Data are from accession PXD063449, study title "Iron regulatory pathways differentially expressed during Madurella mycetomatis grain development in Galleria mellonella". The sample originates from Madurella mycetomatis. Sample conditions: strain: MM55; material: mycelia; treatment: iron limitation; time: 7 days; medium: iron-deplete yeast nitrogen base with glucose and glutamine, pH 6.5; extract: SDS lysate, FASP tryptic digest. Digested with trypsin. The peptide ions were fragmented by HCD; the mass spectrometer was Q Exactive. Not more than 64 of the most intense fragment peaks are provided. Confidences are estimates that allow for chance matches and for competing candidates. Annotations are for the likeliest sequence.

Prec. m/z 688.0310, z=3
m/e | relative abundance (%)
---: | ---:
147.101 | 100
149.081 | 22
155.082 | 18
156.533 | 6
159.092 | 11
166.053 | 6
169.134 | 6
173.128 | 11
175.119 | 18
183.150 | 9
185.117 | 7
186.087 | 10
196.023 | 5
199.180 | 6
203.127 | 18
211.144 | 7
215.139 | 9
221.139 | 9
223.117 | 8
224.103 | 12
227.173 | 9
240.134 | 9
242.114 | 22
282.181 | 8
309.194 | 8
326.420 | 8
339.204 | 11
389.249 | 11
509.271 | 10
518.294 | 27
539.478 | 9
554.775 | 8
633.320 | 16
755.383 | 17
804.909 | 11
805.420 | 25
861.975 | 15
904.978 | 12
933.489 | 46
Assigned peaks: 175.119 is y1 +R; 389.249 is y3 +LT; 518.294 is y4 +E; 633.320 is y5 +D; 509.271 is y8 2+ +RLD; 755.383 is y12 2+; 804.909 is y13 2+ +V; 904.978 is y15 2+ +SI; 933.489 is y16 2+ +G; 169.134 is a2; 224.103 is int(PGS-H2O); 242.114 is int(PGS)
Top hit: VPGSIVSYIERLDDELTR
Reliability: 99%
Mods: none; Formula: C90H148N24O31; Precursor mass error: -1.5 ppm; Matched intensity: 36%; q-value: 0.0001; Source protein: Eukaryotic translation initiation factor 3 subunit C (NIP1, A0A175VTS1); Organism: Madurella mycetomatis; Neutral mass: 2061.071 Da